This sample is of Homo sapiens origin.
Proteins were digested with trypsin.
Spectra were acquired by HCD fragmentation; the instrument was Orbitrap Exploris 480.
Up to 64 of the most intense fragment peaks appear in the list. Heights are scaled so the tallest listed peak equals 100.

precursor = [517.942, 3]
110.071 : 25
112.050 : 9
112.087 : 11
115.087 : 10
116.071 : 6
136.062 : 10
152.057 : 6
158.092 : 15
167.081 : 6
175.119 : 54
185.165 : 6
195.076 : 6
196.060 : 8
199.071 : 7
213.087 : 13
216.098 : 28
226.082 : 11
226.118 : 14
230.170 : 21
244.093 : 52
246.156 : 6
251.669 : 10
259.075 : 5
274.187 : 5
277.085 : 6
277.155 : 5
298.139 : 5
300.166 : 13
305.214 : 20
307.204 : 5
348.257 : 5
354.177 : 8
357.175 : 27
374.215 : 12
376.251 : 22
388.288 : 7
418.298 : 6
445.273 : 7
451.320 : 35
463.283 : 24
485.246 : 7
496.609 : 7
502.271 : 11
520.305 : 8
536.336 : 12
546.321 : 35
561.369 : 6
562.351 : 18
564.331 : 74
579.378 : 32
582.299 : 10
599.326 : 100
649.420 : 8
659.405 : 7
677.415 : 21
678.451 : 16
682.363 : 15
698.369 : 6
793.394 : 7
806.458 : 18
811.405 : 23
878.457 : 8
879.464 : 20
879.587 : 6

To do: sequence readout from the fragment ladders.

Precursor record: m/z 517.942 | charge 3+ | neutral mass 1550.804 Da.

y-ion ladder, read starting at the C-terminus, from H2O plus a proton (19.018):
y1 175.119: +156.101 = R
y2 246.156: +71.037 = A
y3 374.215: +128.059 = Q
y4 502.271: +128.056 = Q
y5 599.326: +97.055 = P
MH+ minus the last y ion: 952.49 = a stretch that the mass alone does not identify

We read the b series from the N-terminus, starting from a proton (1.007):
b1 376.251: +375.244 = A with the terminal +304.21
b2 463.283: +87.032 = S
b3 564.331: +101.048 = T
b4 677.415: +113.084 = L/I
b5 806.458: +129.043 = E

Given the precursor mass, the b ion at 806.458 and the y ion at 599.326 break bonds that are 147.03 apart: M(+15.99)

Peptide: (+304.21)-ASTIEM(+15.99)PQQAR | calculated mass: 1550.805 Da. Note that the steps do not separate L from I.

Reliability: 99%
Annotation: 175.119 [y1]; 246.156 [y2]; 374.215 [y3]; 502.271 [y4]; 599.326 [y5]; 300.166 [y5^2]; 376.251 [b1]; 463.283 [b2]; 564.331 [b3]; 677.415 [b4]; 806.458 [b5]; 158.092 [y1-NH3]; 485.246 [y4-NH3]; 582.299 [y5-NH3]; 682.363 [y6-CH4SO]; 811.405 [y7-CH4SO]; 445.273 [b2-H2O]; 546.321 [b3-H2O]; 659.405 [b4-H2O]; 348.257 [a1]; 536.336 [a3]; 649.420 [a4]; 496.609 [parent-CH4SO^3]; 226.118 [int. PQ]; 259.075 [int. EM(+15.99)-H2O]; 277.085 [int. EM(+15.99)]; 354.177 [int. PQQ]; 112.087 [immonium R-NH3]; 305.214 [cleaved tag]